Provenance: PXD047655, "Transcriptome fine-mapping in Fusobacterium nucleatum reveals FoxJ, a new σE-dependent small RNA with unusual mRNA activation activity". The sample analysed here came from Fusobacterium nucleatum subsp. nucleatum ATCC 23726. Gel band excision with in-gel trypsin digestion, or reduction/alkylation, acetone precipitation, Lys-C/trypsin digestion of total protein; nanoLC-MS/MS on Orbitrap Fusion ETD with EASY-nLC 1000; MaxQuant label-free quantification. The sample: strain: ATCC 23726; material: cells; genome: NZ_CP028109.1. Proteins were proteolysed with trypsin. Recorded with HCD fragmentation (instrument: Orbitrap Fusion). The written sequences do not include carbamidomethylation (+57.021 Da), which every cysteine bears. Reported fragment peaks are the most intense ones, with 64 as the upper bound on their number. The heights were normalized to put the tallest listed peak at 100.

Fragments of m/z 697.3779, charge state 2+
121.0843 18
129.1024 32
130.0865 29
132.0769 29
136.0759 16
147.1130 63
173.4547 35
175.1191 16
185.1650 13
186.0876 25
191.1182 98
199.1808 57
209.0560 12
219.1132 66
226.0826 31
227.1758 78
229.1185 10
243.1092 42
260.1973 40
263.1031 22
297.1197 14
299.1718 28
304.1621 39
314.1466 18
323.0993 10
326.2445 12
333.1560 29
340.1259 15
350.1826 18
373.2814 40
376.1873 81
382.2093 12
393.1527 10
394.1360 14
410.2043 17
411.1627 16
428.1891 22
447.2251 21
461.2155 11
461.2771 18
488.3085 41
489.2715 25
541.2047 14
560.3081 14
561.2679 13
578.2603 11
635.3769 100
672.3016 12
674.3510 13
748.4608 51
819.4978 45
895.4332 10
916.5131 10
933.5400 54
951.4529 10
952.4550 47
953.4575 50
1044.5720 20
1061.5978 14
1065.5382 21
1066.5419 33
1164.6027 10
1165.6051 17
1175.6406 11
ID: FANQNAIFDLIK
Estimated confidence: 99%
Not ruled out: none close
Modifications: none | Mass error: +0.8 ppm | Bonds covered: 10 of 11 | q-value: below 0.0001
Assignments: 147.1130 = y1, 260.1973 = y2, 373.2814 = y3, 488.3085 = y4, 635.3769 = y5, 748.4608 = y6, 819.4978 = y7, 933.5400 = y8, 1061.5978 = y9, 1175.6406 = y10, 219.1132 = b2, 333.1560 = b3, 461.2155 = b4, 129.1024 = y1-H2O, 130.0865 = y1-NH3, 916.5131 = y8-NH3, 1044.5720 = y9-NH3, 191.1182 = a2, 299.1718 = internal NAI, 314.1466 = internal ANQ, 376.1873 = internal IFD, 428.1891 = internal ANQN, 447.2251 = internal AIFD, 489.2715 = internal IFDL